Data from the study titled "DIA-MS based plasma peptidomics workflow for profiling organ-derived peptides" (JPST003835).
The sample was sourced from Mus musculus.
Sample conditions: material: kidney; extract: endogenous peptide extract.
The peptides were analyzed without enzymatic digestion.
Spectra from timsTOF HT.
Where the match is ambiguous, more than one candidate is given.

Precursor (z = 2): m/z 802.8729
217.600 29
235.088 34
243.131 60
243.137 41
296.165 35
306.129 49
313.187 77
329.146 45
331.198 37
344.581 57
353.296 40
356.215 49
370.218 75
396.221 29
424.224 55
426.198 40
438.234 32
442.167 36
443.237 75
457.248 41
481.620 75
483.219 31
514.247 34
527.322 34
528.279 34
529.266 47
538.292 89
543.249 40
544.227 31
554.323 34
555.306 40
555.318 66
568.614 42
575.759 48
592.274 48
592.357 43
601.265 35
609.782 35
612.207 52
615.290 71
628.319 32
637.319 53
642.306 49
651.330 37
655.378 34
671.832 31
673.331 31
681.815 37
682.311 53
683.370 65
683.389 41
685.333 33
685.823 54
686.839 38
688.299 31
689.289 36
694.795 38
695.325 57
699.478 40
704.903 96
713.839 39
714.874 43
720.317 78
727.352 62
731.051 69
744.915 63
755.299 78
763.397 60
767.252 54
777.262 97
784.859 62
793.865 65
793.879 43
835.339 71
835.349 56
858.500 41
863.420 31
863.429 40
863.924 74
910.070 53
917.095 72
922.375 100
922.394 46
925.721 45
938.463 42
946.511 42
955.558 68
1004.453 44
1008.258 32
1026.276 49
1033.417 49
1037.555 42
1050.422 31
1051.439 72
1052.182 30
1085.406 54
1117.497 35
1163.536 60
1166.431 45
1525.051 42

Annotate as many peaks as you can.
y2 +TD (235.088), y3 +A (306.129), y6 +ERE (720.317), y7 +D (835.339), y8 +S (922.375), y9 +Q (1050.422), y10 +L (1163.536), y12^2 +AQ (681.815), b2 +LE (243.131), b5 +AQL (555.318), b6 +Q (683.370), b12^2 (685.823), y9-NH3 (1033.417), b3-H2O (296.165), b4-H2O (424.224), b5-NH3 (538.292), b13-H2O^2 (727.352), a6 (655.378), precursor-H2O^2 (793.865), internal-AQL (313.187), internal-EAQ (329.146), y12^2+i (682.311)

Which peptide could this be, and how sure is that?
LEAQLQSDEREATD
Est. probability: 0.99
Other possibilities: none

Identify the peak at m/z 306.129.
What appears at m/z 306.129 is y3, namely the last 3 residues (ATD), charge 1+.

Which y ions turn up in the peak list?
y2, y3, y6, y7, y8, y9, y10 and y12.

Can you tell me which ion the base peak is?
Ion y8 is the peak at m/z 922.375: the last 8 residues (SDEREATD), charge 1+.